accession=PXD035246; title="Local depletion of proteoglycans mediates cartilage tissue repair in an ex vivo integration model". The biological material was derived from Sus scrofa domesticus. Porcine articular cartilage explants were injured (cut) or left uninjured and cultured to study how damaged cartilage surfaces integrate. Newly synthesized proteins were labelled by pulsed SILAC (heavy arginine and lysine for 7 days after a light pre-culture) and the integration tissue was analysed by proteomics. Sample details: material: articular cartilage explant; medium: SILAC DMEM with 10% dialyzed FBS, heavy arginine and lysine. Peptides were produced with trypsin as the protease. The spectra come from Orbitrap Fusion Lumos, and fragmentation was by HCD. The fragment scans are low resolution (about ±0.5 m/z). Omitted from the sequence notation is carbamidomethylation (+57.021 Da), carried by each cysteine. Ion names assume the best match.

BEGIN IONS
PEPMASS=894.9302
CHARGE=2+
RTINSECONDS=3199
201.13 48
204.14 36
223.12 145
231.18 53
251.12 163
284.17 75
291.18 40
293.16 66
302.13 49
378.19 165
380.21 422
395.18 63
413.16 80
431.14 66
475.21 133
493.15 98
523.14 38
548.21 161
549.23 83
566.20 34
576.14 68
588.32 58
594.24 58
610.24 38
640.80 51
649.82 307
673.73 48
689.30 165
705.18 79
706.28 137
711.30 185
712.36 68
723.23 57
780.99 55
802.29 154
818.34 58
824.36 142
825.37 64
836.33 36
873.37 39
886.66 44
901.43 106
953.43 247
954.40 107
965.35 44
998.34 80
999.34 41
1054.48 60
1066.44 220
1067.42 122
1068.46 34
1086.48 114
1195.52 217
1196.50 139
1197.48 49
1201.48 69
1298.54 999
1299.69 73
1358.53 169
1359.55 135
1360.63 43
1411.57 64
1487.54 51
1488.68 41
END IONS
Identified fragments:
* 204.14 = y2 +GK
* 291.18 = y3 +S
* 378.19 = y4 +S
* 548.21 = y6 +GI
* 711.30 = y7 +Y
* 824.36 = y8 +L
* 953.43 = y9 +E
* 1066.44 = y10 +I
* 1195.52 = y11 +E
* 1358.53 = y12 +Y
* 1487.54 = y13 +E
* 201.13 = b2 +EA
* 302.13 = b3 +T
* 431.14 = b4 +E
* 594.24 = b5 +Y
* 723.23 = b6 +E
* 836.33 = b7 +I
* 965.35 = b8 +E
* 1298.54 = b11 +LYG
* 1411.57 = b12 +I
* 284.17 = b3-H2O
* 576.14 = b5-H2O
* 705.18 = b6-H2O
* 818.34 = b7-H2O
* 566.20 = a5
* 413.16 = b4-H2O or y8 2+
* 712.36 = y7 isotope
* 825.37 = y8 isotope
* 954.40 = y9 isotope
* 1067.42 = y10 isotope
* 1196.50 = y11 isotope
* 1299.69 = b11 isotope
* 1359.55 = y12 isotope
* 1488.68 = y13 isotope
Sequence: EATEYEIELYGISSGK
ID confidence: very strong, 99%
Chemical formula: C79H121N17O30
Theoretical neutral mass: 1787.8465 Da
Order taken from the database: E1-A2, G15-K16